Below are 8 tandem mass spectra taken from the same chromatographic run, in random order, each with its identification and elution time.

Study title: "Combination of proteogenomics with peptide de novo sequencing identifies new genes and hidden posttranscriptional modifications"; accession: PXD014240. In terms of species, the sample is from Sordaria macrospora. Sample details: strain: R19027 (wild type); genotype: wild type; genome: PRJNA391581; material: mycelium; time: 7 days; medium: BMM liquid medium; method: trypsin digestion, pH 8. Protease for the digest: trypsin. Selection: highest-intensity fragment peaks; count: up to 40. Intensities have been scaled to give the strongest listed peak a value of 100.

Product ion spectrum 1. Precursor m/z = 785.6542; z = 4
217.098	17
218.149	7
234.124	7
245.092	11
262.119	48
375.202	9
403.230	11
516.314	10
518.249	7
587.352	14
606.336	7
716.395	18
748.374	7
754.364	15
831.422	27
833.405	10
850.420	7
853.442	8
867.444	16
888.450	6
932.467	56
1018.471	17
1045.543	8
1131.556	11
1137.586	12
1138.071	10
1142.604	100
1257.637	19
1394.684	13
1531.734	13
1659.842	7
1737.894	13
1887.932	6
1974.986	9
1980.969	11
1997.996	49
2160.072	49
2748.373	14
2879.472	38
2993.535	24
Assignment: FNLQNHLLGGASIDKHHDPLTDEALNAAK (confidence 0.99)
Identified fragments:
218.149 y2
403.230 y4
516.314 y5
587.352 y6
716.395 y7
831.422 y8
932.467 y9
1045.543 y10
1142.604 y11
1257.637 y12
1394.684 y13
1531.734 y14
1659.842 y15
1974.986 y18
2160.072 y21
262.119 b2
375.202 b3
754.364 b6
867.444 b7
1997.996 b18
2748.373 y26-NH3
245.092 b2-NH3
850.420 b7-NH3
1980.969 b18-NH3
234.124 a2
518.249 internal DKHH
tR = 52.5 min

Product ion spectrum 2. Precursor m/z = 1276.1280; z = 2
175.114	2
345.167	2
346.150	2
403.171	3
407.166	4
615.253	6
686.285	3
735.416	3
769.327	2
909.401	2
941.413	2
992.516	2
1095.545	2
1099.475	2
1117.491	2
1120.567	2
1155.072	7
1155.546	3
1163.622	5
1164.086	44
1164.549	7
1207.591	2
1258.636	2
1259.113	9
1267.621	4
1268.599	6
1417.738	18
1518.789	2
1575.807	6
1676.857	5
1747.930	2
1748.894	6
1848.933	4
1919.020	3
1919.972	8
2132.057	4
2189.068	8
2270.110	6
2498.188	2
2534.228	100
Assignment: QPHGPDATATGTPLSQQEFLNSVR (confidence 0.99)
Identified fragments:
735.416 y6
992.516 y8
1120.567 y9
1207.591 y10
1417.738 y12
1518.789 y13
1575.807 y14
1676.857 y15
1848.933 y17
1919.972 y18
2132.057 y20
2189.068 y21
1155.072 y22-NH3^2
345.167 b3-H2O
346.150 b3-NH3
403.171 b4-NH3
615.253 b6-NH3
686.285 b7-NH3
1117.491 b12-NH3
1267.621 prec-NH3^2
407.166 internal HGPD
tR = 52.2 min

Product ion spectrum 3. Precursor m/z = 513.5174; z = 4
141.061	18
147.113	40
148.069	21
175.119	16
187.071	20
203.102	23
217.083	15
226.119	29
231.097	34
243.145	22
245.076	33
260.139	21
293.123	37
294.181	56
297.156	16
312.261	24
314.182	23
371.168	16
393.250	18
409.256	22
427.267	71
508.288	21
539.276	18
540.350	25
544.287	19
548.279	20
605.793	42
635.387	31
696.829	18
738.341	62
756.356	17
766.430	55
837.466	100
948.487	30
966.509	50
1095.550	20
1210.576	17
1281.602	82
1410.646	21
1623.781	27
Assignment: ANKIITEADEEAMNKVFK (confidence 0.99)
Identified fragments:
147.113 y1
294.181 y2
393.250 y3
635.387 y5
766.430 y6
837.466 y7
966.509 y8
1095.550 y9
548.279 y9^2
1210.576 y10
605.793 y10^2
1281.602 y11
1410.646 y12
756.356 y13^2
314.182 b3
427.267 b4
540.350 b5
539.276 y9-H2O^2
696.829 y12-H2O^2
297.156 b3-NH3
409.256 b4-H2O
187.071 internal AD
203.102 internal TE-CO
217.083 internal DE-CO
231.097 internal TE
243.145 internal NK
245.076 internal DE
tR = 44.8 min

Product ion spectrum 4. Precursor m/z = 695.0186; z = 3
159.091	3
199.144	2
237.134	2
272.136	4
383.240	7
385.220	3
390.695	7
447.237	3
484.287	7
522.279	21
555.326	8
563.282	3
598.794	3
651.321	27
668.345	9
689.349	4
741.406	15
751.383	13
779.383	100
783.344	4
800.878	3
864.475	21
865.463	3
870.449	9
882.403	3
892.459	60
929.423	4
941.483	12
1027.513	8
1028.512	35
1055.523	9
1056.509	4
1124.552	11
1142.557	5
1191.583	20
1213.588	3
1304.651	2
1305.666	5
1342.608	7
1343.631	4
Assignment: RDIHEQLYSAEWATHVK (confidence 0.99)
Identified fragments:
383.240 y3
484.287 y4
555.326 y5
741.406 y6
870.449 y7
941.483 y8
1028.512 y9
1191.583 y10
1304.651 y11
272.136 b2
385.220 b3
522.279 b4
651.321 b5
779.383 b6
892.459 b7
1055.523 b8
1142.557 b9
1213.588 b10
1124.552 b9-H2O
598.794 b10-NH3^2
751.383 a6
689.349 prec-NH3^3
237.134 internal HV
159.091 imm W
tR = 34.6 min

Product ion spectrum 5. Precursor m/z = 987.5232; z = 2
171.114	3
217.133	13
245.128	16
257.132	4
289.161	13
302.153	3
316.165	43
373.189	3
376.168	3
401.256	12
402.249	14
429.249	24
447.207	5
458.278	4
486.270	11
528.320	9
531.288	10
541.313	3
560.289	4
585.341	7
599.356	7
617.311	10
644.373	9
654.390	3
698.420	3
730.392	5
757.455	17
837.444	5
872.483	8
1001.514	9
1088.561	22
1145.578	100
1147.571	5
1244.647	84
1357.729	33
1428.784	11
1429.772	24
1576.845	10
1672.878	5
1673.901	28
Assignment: GLMPFAIVGSEDIIEIGGR (confidence 0.99)
Identified fragments:
289.161 y3
402.249 y4
531.288 y5
644.373 y6
757.455 y7
872.483 y8
1088.561 y10
1145.578 y11
1244.647 y12
1357.729 y13
1672.878 y16
171.114 b2
302.153 b3
617.311 b6
730.392 b7
217.133 internal PF-CO
245.128 internal PF
316.165 internal PFA
376.168 internal MPF
429.249 internal PFAI
447.207 internal MPFA
528.320 internal PFAIV
585.341 internal PFAIVG
tR = 100.1 min

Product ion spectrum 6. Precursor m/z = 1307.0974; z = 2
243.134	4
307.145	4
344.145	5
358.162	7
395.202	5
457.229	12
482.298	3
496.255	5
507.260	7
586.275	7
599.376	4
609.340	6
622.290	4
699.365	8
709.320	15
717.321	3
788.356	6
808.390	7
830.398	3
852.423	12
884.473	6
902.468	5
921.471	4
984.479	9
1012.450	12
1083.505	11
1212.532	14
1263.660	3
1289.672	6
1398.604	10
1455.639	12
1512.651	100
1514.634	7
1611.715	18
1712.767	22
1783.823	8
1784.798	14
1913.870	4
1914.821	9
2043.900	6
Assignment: IEDVLEMATVGGWEAC(+57.02)GGELTGYR (confidence 0.99)
Identified fragments:
395.202 y3
496.255 y4
609.340 y5
852.423 y8
1012.450 y9
1083.505 y10
1212.532 y11
1398.604 y12
1455.639 y13
1512.651 y14
1611.715 y15
1712.767 y16
1783.823 y17
1914.821 y18
2043.900 y19
243.134 b2
358.162 b3
457.229 b4
699.365 b6
830.398 b7
984.479 b9-H2O
344.145 internal EDV
tR = 90.5 min

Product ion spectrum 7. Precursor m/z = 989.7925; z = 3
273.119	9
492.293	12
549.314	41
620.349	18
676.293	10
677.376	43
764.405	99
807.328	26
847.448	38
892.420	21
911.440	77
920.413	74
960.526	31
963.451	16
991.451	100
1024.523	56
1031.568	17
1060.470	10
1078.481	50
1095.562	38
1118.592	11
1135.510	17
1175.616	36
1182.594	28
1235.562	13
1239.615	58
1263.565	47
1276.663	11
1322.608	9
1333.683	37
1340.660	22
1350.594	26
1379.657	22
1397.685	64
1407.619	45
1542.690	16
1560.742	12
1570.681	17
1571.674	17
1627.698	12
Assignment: STTDRDMLASGQSGYGTGSALM(+15.99)SGAGGFIR (confidence 0.99)
Identified fragments:
492.293 y4
549.314 y5
620.349 y6
677.376 y7
764.405 y8
911.440 y9
1024.523 y10
1095.562 y11
1182.594 y12
1239.615 y13
1340.660 y14
1397.685 y15
1560.742 y16
676.293 b6
807.328 b7
920.413 b8
991.451 b9
1078.481 b10
1135.510 b11
1263.565 b12
1350.594 b13
1407.619 b14
1570.681 b15
1627.698 b16
847.448 y9-CH4SO
960.526 y10-CH4SO
1031.568 y11-CH4SO
1118.592 y12-CH4SO
1175.616 y13-CH4SO
1276.663 y14-CH4SO
1333.683 y15-CH4SO
1060.470 b10-H2O
892.420 a8
963.451 a9
1235.562 a12
1322.608 a13
1542.690 a15
273.119 internal SGQ
1571.674 b15 13C
tR = 55.1 min

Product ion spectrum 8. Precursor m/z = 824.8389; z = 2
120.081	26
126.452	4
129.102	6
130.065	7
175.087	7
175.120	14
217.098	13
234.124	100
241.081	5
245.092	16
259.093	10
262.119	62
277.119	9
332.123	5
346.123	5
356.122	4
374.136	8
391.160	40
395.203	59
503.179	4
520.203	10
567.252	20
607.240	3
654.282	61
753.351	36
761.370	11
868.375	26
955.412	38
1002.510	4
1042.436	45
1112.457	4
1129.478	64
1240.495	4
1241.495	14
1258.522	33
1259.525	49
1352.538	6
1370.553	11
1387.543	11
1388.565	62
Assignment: NFEESSSDVSGDGYR (confidence 0.99)
Identified fragments:
175.120 y1
395.203 y3
567.252 y5
654.282 y6
753.351 y7
868.375 y8
955.412 y9
1042.436 y10
1129.478 y11
1258.522 y12
1387.543 y13
262.119 b2
391.160 b3
520.203 b4
607.240 b5
1112.457 y11-NH3
1240.495 y12-H2O
1241.495 y12-NH3
1370.553 y13-NH3
245.092 b2-NH3
374.136 b3-NH3
503.179 b4-NH3
234.124 a2
241.081 internal EE-H2O
259.093 internal EE
277.119 internal FE
346.123 internal EES
120.081 imm F
1259.525 y12 13C
tR = 26.3 min